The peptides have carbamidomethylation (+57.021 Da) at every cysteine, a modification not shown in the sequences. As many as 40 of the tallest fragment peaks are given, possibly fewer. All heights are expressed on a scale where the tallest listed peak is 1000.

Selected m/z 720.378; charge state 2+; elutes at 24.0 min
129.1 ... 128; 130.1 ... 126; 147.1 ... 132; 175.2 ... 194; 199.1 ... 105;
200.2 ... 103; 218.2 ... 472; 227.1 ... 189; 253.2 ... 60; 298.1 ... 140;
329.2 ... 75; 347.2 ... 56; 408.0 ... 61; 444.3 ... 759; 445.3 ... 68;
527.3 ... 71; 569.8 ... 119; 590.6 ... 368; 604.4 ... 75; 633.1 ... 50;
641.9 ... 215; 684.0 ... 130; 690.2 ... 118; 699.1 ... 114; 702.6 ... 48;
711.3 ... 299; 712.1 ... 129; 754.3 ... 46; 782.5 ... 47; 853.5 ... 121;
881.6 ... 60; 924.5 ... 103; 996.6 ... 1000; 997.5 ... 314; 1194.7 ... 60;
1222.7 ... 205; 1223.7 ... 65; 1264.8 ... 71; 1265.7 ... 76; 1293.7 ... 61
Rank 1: IREAPTGGVDPEAK, probability 90%
Modified residues: none; Elemental formula: C61H102N18O22; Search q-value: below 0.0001; Source protein: Uncharacterized protein MSMEG_2731/MSMEI_2664 (MSMEG_2731, A0QVX6); Species: Mycolicibacterium smegmatis; Precursor neutral mass: 1438.741 Da; Residues the ladder does not order: I1-G8
Peak assignments: y1-H2O (129.1); y1 (147.1); y2 (218.2); b2-NH3 (253.2); y3-H2O (329.2); y3 (347.2); y4 (444.3); y4 13C (445.3); parent-H2O++ (711.3); b8 (782.5); a9 (853.5); b9 (881.6); b10 (996.6); b10 13C (997.5); a12 (1194.7); b12 (1222.7); b12 13C (1223.7); a13 (1265.7); b13 (1293.7)

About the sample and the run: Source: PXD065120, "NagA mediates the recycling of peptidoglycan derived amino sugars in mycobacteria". Taxonomy: Mycolicibacterium smegmatis. Proteins were proteolysed with trypsin. Analysis was carried out on Orbitrap Fusion. Fragment m/z values are accurate only to about 0.5.